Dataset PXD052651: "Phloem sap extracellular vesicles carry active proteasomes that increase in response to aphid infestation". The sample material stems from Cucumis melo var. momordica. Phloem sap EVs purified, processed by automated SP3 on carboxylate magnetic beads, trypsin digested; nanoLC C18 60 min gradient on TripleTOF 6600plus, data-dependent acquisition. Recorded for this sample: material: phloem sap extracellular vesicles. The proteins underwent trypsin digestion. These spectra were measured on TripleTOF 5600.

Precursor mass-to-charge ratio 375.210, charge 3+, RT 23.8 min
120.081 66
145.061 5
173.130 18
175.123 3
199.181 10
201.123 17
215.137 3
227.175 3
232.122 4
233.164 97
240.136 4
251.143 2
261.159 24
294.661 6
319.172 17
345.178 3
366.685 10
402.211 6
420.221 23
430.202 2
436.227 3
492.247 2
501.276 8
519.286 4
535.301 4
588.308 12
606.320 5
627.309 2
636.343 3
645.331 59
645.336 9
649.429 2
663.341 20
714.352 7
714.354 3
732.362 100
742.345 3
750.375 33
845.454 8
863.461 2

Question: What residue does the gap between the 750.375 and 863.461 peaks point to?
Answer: The gap comes to 113.086. The residue that fits is leucine or isoleucine (L/I), residue mass 113.084.

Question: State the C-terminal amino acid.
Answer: Arginine, i.e. R.

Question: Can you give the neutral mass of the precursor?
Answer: 1122.608 Da = 3 × (m/z − 1.00728).

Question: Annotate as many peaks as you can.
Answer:
* 319.172 = y3 +SGR
* 420.221 = y4 +T
* 519.286 = y5 +V
* 606.320 = y6 +S
* 663.341 = y7 +G
* 750.375 = y8 +S
* 863.461 = y9 +I
* 261.159 = b2 +FI
* 402.211 = y4-H2O
* 501.276 = y5-H2O
* 251.143 = y5-H2O^2+
* 588.308 = y6-H2O
* 294.661 = y6-H2O^2+
* 645.331 = y7-H2O
* 732.362 = y8-H2O
* 366.685 = y8-H2O^2+
* 845.454 = y9-H2O
* 233.164 = a2
* 145.061 = int SG
* 173.130 = int IS-CO
* 199.181 = int II-CO
* 201.123 = int IS
* 227.175 = int II
* 345.178 = int ISGS
* 120.081 = imm. F

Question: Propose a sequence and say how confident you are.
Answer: {"FIISGSVTSGR": 0.99}

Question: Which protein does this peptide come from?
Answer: 17 kDa phloem lectin Lec17-3 (E5676_scaffold313G00610, A0A5A7TVN7), residues 65 to 75.

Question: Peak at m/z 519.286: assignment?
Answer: Ion y5 is the peak at m/z 519.286: the last 5 residues (VTSGR), charge 1+.

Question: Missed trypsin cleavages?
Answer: No missed sites.

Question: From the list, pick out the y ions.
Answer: y3, y4, y5, y6, y7, y8 and y9.